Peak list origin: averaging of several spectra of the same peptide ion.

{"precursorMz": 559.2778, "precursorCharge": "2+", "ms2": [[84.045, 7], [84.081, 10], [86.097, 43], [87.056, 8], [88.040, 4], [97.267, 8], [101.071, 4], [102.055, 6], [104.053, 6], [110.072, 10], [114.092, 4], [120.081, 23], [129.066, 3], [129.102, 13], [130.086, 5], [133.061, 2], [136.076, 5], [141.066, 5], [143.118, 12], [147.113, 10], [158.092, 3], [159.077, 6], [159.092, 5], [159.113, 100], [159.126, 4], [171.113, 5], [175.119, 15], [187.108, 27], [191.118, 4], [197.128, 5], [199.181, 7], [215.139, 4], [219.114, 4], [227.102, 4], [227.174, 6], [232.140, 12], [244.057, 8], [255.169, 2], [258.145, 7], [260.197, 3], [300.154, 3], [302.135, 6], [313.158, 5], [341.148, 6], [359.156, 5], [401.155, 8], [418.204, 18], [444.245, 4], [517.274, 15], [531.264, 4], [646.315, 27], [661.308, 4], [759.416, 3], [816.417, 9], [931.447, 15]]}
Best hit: SVDGIQ(+0.98)VGEGR
Match probability: 99%
PTMs: deamidation on Q6; Formula: C45H76N14O19; Cleavages seen: 8 of 10; Protein match: Branched-chain-amino-acid aminotransferase (ilvE, P0AB80); Residues whose order the peaks leave open: S1-V2, G8-E9
Labelled peaks:
m/z 84.045: E-H2O immonium
m/z 86.097: L/I immonium
m/z 88.040: D immonium
m/z 102.055: E immonium
m/z 143.118: internal GI-CO
m/z 158.092: y1-NH3+
m/z 159.113: a2+
m/z 171.113: internal GI
m/z 175.119: y1+
m/z 187.108: b2+
m/z 232.140: y2+
m/z 300.154: internal GIQ(+0.98)
m/z 302.135: b3+
m/z 341.148: b4-H2O+
m/z 359.156: b4+
m/z 418.204: y4+
m/z 517.274: y5+
m/z 646.315: y6+
m/z 816.417: y8+
m/z 931.447: y9+

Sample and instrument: Species: Escherichia coli. Peptide fragmentation: HCD.